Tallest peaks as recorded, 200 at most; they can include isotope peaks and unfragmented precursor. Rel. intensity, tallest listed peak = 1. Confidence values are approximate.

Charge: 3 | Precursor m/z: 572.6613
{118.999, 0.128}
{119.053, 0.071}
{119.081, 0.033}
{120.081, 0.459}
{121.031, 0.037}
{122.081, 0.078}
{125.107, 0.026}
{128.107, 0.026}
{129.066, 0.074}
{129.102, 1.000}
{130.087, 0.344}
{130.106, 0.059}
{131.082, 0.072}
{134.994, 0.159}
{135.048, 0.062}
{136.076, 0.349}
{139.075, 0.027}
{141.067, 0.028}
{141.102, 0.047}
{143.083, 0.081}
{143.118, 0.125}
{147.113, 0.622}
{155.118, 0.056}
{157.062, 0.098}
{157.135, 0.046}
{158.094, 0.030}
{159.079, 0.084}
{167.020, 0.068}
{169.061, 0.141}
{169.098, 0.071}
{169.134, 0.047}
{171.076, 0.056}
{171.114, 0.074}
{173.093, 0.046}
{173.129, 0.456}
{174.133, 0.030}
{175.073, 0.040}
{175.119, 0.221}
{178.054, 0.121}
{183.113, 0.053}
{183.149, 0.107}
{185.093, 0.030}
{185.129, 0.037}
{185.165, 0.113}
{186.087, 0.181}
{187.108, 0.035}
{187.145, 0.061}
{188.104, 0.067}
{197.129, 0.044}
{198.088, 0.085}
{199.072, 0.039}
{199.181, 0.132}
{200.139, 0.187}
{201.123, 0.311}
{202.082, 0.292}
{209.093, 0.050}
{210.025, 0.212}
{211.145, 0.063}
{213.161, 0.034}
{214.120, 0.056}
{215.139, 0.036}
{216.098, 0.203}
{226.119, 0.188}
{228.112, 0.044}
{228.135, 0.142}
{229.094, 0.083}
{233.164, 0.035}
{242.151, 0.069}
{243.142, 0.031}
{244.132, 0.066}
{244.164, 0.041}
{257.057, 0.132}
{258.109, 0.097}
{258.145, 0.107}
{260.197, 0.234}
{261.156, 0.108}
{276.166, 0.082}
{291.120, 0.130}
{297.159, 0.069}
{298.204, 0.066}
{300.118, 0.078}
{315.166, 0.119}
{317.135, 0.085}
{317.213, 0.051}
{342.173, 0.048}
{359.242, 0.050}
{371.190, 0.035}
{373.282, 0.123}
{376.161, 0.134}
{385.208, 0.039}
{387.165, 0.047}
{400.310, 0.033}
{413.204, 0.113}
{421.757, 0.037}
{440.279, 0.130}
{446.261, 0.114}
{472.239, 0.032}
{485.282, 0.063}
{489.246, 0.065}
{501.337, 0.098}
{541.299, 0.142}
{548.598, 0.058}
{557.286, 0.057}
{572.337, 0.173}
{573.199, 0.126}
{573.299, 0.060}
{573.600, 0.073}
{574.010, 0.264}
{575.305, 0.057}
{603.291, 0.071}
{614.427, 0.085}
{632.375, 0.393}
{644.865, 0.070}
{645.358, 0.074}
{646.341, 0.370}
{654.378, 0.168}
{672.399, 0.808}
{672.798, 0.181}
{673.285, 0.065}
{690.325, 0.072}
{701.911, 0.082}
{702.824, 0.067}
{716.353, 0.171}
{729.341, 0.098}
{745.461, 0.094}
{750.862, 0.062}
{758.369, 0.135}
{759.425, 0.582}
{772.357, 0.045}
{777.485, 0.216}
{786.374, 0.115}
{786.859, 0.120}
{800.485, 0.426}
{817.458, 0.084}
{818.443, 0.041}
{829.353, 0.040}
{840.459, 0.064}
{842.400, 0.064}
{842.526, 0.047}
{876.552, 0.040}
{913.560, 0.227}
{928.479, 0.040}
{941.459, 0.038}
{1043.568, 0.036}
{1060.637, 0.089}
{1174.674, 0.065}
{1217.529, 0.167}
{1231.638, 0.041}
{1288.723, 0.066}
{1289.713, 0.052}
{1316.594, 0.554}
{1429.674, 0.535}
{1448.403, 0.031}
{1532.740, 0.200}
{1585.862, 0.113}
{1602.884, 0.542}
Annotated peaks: imm. F = 120.081; y1-H2O+ = 129.102; y1-NH3+ = 130.087; y1-H2O+ M+1 = 130.106; y1+ = 147.113; a2+ = 173.129; a2+ M+1 = 174.133; b2-H2O+ = 183.113; y3++ = 187.145; b2+ = 201.123; y2+ = 260.197; b3-H2O+ = 297.159; internal-PSD = 300.118; b3+ = 315.166; y3+ = 373.282; internal-NNF = 376.161; internal-PSDI = 413.204; internal-LNNF = 489.246; y11++ = 644.865; y6-H2O+ = 654.378; y6+ = 672.399; b7-NH3+ = 786.374; y7+ = 800.485; y8+ = 913.560; y9+ = 1060.637; y10+ = 1174.674; y11+ = 1288.723; y14-NH3+ = 1585.862; y14+ = 1602.884
Best hit: ISNLNNFIKPSDIIK, 99%
PTMs: none | Elemental formula: C78H130N20O23 | Error: +0.2 ppm | Explained intensity: 35% | Bond coverage: 12 of 14 | From protein: Sister chromatid cohesion protein PDS5 (PDS5, Q04264) | Organism: Saccharomyces cerevisiae | Neutral mass: 1714.962 Da | Order not shown by the fragments: P10-D12

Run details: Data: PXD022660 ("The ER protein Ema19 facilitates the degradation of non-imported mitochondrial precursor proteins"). The study's record names Chlamydomonas reinhardtii and Saccharomyces cerevisiae. The sample: material: cell lysate; medium: full medium with 2% glucose; extract: GFP-Trap co-immunoprecipitation, on-bead tryptic digest. The digesting enzyme was trypsin. Source instrument: Q Exactive HF. These are deconvoluted peaks, so an ion of higher charge, the precursor included, can appear at its 1+ m/z.